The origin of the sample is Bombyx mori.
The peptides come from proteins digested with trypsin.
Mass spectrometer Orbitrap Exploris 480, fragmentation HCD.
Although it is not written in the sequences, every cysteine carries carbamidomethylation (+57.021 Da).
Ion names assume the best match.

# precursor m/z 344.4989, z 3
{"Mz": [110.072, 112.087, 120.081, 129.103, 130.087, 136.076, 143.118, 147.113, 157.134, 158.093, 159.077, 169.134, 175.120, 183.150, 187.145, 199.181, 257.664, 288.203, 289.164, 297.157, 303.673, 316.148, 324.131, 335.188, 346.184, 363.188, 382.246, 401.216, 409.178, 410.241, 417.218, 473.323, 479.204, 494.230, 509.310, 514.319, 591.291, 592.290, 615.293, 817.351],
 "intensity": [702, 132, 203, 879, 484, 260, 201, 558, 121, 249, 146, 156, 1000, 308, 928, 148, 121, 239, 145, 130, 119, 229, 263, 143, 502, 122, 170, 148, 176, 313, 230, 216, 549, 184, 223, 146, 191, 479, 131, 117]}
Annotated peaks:
imm. H: 110.07
y1-H2O: 129.10
y1-NH3: 130.09
y1: 147.11
a2: 187.15
y5^2+: 316.15
DAH internal: 324.13
y3: 363.19
y7^2+: 409.18
y4: 494.23
y7: 817.35
Best candidate: TIDAHMTDK
Estimated confidence: 99%
Next best: none
Modifications: none; Matched intensity: 39%; Observed mass: 1030.475 Da; Stretches of unproven order: T1-I2, D3-A4, T7-D8